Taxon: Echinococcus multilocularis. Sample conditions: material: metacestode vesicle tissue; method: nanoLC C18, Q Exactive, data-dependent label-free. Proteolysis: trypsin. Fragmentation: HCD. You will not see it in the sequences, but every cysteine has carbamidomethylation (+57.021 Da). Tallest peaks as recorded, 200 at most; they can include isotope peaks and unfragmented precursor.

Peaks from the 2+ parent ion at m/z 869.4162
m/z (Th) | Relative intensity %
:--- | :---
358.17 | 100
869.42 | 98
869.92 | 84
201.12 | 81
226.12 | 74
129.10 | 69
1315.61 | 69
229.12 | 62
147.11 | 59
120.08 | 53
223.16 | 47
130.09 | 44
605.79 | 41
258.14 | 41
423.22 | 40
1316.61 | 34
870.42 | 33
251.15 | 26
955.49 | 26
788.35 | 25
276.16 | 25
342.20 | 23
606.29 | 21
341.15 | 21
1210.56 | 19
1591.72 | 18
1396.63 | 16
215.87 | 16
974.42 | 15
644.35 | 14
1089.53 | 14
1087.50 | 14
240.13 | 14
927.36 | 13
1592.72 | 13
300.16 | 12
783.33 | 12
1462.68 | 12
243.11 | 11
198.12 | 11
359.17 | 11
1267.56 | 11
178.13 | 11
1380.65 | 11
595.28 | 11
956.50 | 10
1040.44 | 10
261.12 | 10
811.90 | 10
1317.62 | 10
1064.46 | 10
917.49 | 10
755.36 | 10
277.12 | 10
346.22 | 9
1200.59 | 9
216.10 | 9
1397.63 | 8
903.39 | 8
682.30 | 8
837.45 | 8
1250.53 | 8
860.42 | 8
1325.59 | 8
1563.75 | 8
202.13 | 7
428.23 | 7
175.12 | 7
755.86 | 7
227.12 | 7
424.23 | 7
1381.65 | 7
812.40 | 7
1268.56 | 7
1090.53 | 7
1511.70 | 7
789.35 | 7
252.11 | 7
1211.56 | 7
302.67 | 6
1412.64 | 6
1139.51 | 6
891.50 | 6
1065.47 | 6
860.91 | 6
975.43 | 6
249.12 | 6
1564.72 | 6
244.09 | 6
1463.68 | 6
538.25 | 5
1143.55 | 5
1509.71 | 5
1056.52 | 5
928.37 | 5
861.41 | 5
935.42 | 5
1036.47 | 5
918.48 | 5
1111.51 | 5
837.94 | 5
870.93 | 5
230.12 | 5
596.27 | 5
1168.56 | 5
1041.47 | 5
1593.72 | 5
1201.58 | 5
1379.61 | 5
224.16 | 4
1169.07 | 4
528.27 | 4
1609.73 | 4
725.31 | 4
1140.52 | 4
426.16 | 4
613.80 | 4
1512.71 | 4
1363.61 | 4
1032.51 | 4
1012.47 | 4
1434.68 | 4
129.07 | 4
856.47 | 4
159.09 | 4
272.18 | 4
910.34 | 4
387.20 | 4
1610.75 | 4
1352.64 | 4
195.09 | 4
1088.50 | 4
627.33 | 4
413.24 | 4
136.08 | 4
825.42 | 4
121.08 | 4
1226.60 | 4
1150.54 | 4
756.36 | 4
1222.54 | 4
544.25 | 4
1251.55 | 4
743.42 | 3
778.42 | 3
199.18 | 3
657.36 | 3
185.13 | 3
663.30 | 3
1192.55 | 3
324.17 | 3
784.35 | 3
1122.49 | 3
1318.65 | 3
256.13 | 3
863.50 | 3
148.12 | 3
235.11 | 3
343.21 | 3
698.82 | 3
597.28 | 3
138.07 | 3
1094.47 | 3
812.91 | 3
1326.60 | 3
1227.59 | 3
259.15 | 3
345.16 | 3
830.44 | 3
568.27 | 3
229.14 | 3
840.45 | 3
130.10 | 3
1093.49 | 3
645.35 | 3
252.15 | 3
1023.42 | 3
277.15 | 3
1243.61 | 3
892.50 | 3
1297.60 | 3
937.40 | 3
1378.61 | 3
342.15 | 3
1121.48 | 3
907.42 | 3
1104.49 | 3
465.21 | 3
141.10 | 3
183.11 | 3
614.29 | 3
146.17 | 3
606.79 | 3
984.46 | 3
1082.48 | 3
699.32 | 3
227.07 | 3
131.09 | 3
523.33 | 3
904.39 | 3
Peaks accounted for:
147.11  y1 +K
276.16  y2 +E
423.22  y3 +F
538.25  y4 +D
595.28  y5 +G
682.30  y6 +S
1111.51  y10
1210.56  y11 +V
605.79  y11^2
1325.59  y12 +D
663.30  y12^2
1396.63  y13 +A
698.82  y13^2
1509.71  y14 +I
755.36  y14^2
811.90  y15^2 +I
229.12  b2 +DI
342.20  b3 +I
413.24  b4 +A
528.27  b5 +D
627.33  b6 +V
840.45  b8 +RG
955.49  b9 +D
1056.52  b10 +T
1143.55  b11 +S
1200.59  b12 +G
1315.61  b13 +D
1462.68  b14 +F
1591.72  b15 +E
129.10  y1-H2O
130.09  y1-NH3
258.14  y2-H2O
937.40  y9-H2O
1093.49  y10-H2O
1094.47  y10-NH3
1192.55  y11-H2O
1378.61  y13-H2O
1379.61  y13-NH3
1297.60  b13-H2O
201.12  a2
1434.68  a14
860.42  prec-H2O^2
860.91  prec-NH3^2
869.42  prec^2
185.13  int. IA
249.12  int. FE-CO
277.12  int. FE
300.16  int. IAD
428.23  int. DVRG
120.08  imm(F)
121.08  imm(F) isotope
130.10  y1-H2O isotope
131.09  y1-NH3 isotope
148.12  y1 isotope
202.13  a2 isotope
230.12  b2 isotope
259.15  y2-H2O isotope
343.21  b3 isotope
424.23  y3 isotope
606.29  y11^2 isotope
699.32  y13^2 isotope
755.86  y14^2 isotope
756.36  y14^2 2nd isotope
812.40  y15^2 isotope
812.91  y15^2 2nd isotope
861.41  prec-NH3^2 isotope
869.92  prec^2 isotope
870.42  prec^2 2nd isotope
956.50  b9 isotope
1201.58  b12 isotope
1211.56  y11 isotope
1316.61  b13 isotope
1317.62  b13 2nd isotope
1326.60  y12 isotope
1397.63  y13 isotope
1463.68  b14 isotope
1592.72  b15 isotope
1593.72  b15 2nd isotope
Candidates:
1. DIIADVRGDTSGDFEK [firm]
Chemical formula: C73H116N20O29; Calculated monoisotopic mass: 1736.8217 Da; Precursor error: -2.2 ppm; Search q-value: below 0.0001; Stretches of unproven order: R7-G8